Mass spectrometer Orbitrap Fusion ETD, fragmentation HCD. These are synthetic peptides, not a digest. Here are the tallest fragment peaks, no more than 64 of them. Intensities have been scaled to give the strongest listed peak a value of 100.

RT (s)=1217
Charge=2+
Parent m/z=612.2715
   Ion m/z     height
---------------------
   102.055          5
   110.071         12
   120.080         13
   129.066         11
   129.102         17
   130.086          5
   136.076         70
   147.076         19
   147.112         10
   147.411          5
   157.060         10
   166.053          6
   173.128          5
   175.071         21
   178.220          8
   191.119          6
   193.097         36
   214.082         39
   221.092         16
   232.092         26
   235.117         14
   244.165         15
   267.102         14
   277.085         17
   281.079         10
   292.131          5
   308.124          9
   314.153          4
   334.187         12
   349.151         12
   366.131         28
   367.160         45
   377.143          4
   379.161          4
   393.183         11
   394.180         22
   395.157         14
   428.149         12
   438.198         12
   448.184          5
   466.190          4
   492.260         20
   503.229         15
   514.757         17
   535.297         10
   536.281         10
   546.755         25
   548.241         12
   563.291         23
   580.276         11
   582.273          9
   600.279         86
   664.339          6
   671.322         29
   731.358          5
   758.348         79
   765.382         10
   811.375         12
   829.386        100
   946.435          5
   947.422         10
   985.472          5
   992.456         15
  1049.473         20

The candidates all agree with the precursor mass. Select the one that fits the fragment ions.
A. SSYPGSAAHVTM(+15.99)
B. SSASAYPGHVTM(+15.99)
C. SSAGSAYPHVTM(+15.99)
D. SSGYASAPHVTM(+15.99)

Answer: D

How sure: 99%
Peak labels:
102.055  y1-CH4SO
110.071  imm(H)
136.076  imm(Y)
147.076  a2
157.060  b2-H2O
166.053  y1
175.071  b2
193.097  GY-CO internal
214.082  b3-H2O
221.092  GY internal
232.092  b3
235.117  PH internal
267.102  y2
292.131  GYA internal
308.124  SGY internal
334.187  PHV internal
367.160  a4
377.143  b4-H2O
379.161  SGYA internal
393.183  YASA internal
395.157  b4
438.198  a5
448.184  b5-H2O
466.190  b5
503.229  y4
536.281  y5-CH4SO
580.276  parent-CH4SO²⁺
582.273  y5-H2O
600.279  y5
671.322  y6
758.348  y7
765.382  y8-CH4SO
811.375  y8-H2O
829.386  y8
985.472  y10-CH4SO
992.456  y9
1049.473  y10